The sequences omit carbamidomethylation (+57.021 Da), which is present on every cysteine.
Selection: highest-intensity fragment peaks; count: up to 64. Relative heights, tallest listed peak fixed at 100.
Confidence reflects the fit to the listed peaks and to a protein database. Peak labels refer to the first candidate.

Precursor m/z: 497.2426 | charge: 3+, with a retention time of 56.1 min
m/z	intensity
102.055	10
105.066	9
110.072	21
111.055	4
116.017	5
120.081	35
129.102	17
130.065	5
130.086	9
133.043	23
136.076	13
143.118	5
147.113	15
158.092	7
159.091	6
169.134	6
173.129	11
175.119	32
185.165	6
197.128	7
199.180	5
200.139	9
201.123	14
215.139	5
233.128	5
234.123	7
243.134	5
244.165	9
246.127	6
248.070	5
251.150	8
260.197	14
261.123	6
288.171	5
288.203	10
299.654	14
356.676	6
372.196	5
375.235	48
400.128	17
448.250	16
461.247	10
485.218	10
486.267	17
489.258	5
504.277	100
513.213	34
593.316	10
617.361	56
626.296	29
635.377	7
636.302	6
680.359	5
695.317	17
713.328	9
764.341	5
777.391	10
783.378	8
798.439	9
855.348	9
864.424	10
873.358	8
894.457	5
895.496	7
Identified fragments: 175.119 y1 | 288.203 y2 | 375.235 y3 | 504.277 y4 | 617.361 y5 | 777.391 y6 | 864.424 y7 | 489.258 y8^2 | 400.128 b3 | 513.213 b4 | 626.296 b5 | 713.328 b6 | 873.358 b7 | 158.092 y1-NH3 | 486.267 y4-H2O | 695.317 b6-H2O | 855.348 b7-H2O | 485.218 a4 | 173.129 internal LS-CO | 201.123 internal LS | 215.139 internal LE-CO | 243.134 internal LE | 248.070 internal SC | 251.150 internal HL | 102.055 imm. E | 110.072 imm. H | 133.043 imm. C(cam)
Call: DM(ox)HLLSCLESLR
Posterior probability: 0.99
Modified residues: oxidation on M2; Chemical formula: C61H104N18O21S2; Calculated mass: 1488.7065 Da; Intensity explained: 62%; Backbone bonds with an ion: 9 of 11; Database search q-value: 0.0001; Species: Mus musculus

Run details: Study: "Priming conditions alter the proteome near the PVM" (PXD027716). This sample is of Mus musculus origin. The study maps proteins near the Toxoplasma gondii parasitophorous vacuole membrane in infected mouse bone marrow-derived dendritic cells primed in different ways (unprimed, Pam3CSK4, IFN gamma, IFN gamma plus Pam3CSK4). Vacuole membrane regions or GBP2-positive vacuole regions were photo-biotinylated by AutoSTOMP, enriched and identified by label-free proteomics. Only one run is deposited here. Sample conditions: strain: T. gondii ME49 expressing GFP and luciferase; material: bone marrow-derived dendritic cells; treatment: Toxoplasma gondii infection; time: 2 h post-infection. The peptides come from proteins digested with trypsin. Acquired on Q Exactive HF with HCD.